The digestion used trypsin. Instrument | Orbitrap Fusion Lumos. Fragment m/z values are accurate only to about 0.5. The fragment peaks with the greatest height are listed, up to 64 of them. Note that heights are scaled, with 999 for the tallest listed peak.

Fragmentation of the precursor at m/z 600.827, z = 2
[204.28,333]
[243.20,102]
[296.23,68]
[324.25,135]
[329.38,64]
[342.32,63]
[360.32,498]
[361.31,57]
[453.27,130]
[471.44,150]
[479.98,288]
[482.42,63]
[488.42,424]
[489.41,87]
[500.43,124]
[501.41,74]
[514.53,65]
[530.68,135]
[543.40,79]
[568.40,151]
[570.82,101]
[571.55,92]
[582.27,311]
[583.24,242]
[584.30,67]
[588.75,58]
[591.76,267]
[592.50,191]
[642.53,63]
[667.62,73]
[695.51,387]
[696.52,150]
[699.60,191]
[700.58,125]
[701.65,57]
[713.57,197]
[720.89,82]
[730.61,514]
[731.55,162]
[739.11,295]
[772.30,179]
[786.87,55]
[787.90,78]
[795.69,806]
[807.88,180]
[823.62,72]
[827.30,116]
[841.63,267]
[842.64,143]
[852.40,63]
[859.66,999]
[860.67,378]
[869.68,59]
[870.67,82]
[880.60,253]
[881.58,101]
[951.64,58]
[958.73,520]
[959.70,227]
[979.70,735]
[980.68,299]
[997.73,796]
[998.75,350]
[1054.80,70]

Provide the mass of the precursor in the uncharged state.
In daltons, 1199.639, from (m/z − 1.00728) × 2.

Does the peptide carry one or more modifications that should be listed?
No modification to report.

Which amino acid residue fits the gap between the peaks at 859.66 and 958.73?
Gap 99.07: valine (V), residue mass 99.07.

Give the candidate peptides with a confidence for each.
ELVEEIQGVGK (confidence 99%)

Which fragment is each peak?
[(204.28, "y2+ +GK"), (360.32, "y4+ +GV"), (488.42, "y5+ +Q"), (730.61, "y7+ +EI"), (859.66, "y8+ +E"), (958.73, "y9+ +V"), (479.98, "y9++"), (243.20, "b2+ +EL"), (471.44, "b4+ +VE"), (713.57, "b6+ +EI"), (841.63, "b7+ +Q"), (997.73, "b9+ +GV"), (695.51, "b6-H2O+"), (823.62, "b7-H2O+"), (880.60, "b8-H2O+"), (979.70, "b9-H2O+"), (870.67, "a8+"), (361.31, "y4+ 13C"), (489.41, "y5+ 13C"), (696.52, "b6-H2O+ 13C"), (731.55, "y7+ 13C"), (860.67, "y8+ 13C"), (959.70, "y9+ 13C"), (998.75, "b9+ 13C")]

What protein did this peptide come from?
Rhodanese domain-containing protein (SELMODRAFT_441569, D8RKQ7), residues 341 to 351; it is shared, with other genes numbering 1.

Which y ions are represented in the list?
y2, y4, y5, y7, y8 and y9.

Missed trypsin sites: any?
No, none.

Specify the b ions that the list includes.
b2, b4, b6, b7 and b9.